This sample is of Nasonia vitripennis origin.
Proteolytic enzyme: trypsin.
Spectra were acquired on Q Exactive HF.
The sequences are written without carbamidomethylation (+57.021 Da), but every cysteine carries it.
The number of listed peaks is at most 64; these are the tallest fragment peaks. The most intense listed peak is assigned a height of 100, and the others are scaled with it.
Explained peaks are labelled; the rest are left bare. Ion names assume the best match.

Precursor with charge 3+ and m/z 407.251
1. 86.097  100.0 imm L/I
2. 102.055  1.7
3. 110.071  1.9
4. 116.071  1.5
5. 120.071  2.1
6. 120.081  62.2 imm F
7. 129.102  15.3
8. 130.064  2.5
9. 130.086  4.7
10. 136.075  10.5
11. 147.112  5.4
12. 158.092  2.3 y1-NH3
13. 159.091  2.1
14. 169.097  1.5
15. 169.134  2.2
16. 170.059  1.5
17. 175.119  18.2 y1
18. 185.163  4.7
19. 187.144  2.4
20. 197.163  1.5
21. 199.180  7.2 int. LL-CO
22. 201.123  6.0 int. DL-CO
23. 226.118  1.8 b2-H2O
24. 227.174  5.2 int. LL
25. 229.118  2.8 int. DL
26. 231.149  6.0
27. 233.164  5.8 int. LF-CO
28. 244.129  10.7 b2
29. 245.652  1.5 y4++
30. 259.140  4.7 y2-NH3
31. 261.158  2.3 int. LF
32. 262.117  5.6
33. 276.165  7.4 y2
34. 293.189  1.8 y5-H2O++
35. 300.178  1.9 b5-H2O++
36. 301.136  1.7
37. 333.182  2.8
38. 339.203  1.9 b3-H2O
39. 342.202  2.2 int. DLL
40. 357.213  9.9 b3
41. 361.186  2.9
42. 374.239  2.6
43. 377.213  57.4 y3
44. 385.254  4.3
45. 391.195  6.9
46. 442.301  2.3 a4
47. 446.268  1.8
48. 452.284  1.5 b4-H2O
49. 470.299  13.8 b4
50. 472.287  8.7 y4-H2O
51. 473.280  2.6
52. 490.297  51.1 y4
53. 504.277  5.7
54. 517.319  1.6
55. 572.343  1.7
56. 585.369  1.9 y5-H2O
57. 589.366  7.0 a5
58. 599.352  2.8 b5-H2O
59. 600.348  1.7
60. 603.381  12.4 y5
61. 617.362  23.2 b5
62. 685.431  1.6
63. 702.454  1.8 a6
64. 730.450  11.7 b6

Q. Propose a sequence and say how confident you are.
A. KDLLFLLTTR
Posterior probability: 0.99
Runners-up: n/a

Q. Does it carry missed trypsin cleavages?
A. Yes, 1: after K1.